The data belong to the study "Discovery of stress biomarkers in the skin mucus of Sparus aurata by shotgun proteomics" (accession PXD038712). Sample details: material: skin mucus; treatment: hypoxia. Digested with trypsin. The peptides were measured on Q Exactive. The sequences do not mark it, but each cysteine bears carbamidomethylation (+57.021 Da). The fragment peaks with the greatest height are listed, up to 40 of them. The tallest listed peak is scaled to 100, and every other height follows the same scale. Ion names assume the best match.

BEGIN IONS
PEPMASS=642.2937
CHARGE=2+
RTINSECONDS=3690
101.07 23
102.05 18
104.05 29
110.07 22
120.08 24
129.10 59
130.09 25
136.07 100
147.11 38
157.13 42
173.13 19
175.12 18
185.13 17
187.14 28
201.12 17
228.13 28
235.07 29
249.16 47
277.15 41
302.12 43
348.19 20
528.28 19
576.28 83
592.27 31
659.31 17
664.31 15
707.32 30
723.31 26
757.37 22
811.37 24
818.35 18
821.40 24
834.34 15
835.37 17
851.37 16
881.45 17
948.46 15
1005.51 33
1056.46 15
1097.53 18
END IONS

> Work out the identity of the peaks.
y1 +K (147.11) | y6 (576.28) | y7 +M (707.32) | y8 +Q (835.37) | y9 +I (948.46) | b2 +M[Oxidation]S (235.07) | y1-H2O (129.10) | y1-NH3 (130.09) | y8-NH3 (818.35) | imm Q (101.07) | imm M (104.05)

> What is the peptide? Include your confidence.
1. M[Oxidation]STIQMPSGGMK: 0.85
2. MSTIQM[Oxidation]PSGGMK: 0.10
The fragments leave the site open.

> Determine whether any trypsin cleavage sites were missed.
None present.

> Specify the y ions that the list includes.
y1, y6, y7, y8 and y9.